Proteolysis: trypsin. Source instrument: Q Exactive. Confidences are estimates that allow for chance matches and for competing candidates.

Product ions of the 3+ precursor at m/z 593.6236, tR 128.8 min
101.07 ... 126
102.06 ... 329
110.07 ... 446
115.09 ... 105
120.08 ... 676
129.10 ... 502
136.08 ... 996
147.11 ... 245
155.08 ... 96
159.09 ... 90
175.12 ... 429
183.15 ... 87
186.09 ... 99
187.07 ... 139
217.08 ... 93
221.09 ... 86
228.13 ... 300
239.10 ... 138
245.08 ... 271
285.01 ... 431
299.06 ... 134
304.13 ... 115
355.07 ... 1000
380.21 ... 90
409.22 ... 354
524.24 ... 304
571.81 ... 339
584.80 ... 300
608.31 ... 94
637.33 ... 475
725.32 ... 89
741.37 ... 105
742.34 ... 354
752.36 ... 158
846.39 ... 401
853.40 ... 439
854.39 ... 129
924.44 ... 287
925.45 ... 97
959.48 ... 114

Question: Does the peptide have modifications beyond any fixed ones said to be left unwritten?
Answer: None.

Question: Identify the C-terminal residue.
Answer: R, that is, arginine.

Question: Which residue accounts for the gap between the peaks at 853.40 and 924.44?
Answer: Observed difference: 71.04. Matching residue: alanine (A). Residue mass: 71.04.

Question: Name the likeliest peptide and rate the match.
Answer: LGQGEQELATDLDFSR
Certainty: 0.99
Alternatives: none in contention

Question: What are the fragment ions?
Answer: [(175.12, "y1"), (409.22, "y3"), (524.24, "y4"), (637.33, "y5"), (752.36, "y6"), (853.40, "y7"), (924.44, "y8"), (742.34, "b7"), (101.07, "imm Q"), (102.06, "imm E"), (120.08, "imm F")]

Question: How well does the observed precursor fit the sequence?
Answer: By calculation the m/z is 593.6234, which means an error of +0.4 ppm.

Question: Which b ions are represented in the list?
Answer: b7.